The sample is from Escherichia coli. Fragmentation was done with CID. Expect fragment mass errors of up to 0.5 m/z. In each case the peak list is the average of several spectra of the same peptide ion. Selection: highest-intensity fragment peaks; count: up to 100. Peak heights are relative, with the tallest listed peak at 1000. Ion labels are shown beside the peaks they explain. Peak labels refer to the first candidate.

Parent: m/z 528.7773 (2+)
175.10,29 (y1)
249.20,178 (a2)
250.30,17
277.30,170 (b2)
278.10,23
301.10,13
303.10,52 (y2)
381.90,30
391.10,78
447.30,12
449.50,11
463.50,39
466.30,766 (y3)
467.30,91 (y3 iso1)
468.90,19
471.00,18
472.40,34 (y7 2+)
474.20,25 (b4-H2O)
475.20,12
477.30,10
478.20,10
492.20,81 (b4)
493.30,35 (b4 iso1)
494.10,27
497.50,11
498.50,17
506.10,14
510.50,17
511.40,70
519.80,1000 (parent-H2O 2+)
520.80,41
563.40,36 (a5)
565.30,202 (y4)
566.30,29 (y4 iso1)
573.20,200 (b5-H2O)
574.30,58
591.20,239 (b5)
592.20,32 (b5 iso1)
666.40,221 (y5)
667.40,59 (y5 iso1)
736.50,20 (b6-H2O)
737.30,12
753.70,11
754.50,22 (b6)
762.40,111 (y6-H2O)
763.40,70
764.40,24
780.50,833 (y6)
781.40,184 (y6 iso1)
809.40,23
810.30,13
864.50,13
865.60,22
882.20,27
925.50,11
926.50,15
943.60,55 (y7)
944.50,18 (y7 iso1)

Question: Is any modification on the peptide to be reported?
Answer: Negative.

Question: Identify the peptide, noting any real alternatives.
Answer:
1. IYNTVYQR: very strong, 99%

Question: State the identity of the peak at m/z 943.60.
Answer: m/z 943.60 is due to y7, that is, the last 7 residues (YNTVYQR), charge 1+.

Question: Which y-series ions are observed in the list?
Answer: y1, y2, y3, y4, y5, y6 and y7.